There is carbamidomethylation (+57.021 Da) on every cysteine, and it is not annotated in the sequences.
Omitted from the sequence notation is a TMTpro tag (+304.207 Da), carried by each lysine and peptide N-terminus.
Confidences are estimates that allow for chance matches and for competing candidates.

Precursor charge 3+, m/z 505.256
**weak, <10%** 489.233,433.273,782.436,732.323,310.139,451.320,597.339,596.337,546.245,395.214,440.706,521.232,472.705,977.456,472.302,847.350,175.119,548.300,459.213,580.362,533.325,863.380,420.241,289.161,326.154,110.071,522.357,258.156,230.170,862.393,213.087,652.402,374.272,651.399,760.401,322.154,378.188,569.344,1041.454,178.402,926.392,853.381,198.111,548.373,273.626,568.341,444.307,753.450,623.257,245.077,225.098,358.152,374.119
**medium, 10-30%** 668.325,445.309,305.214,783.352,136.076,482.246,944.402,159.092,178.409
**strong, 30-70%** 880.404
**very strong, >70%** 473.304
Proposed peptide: PAPPDWSHM[Oxidation]R (almost certain)
Molecular formula: C61[13C]7H101N17[15N]2O18S | Intensity explained: 78% | Bonds covered: 8 of 9 | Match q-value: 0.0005 | Protein match: HIRA-interacting protein 3 (HIRIP3, Q9BW71) | Organism: Homo sapiens | Measured neutral mass: 1512.746 Da | Order not fixed by the main ion series: P1-A2
Peaks accounted for:
* 110.071 = H immonium
* 159.092 = W immonium
* 175.119 = y1
* 213.087 = internal PD
* 225.098 = internal SH
* 258.156 = y2-CH4SO
* 273.626 = y4^2
* 305.214 = tag ion
* 310.139 = internal PPD
* 322.154 = y2
* 358.152 = y5-NH3^2
* 374.272 = a1
* 395.214 = y3-CH4SO
* 440.706 = y7-CH4SO^2
* 445.309 = a2
* 459.213 = y3
* 472.705 = y7^2
* 473.304 = b2
* 482.246 = y4-CH4SO
* 489.233 = y8-CH4SO^2
* 521.232 = y8^2
* 546.245 = y4
* 623.257 = internal PDWSH
* 668.325 = y5-CH4SO
* 732.323 = y5
* 782.436 = b5
* 783.352 = y6-CH4SO
* 847.350 = y6
* 880.404 = y7-CH4SO
* 926.392 = y7-H2O
* 944.402 = y7
* 977.456 = y8-CH4SO
* 1041.454 = y8

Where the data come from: The sample derives from Homo sapiens. The enzyme used for digestion was trypsin. The spectra come from Orbitrap Fusion Lumos, and fragmentation was by HCD.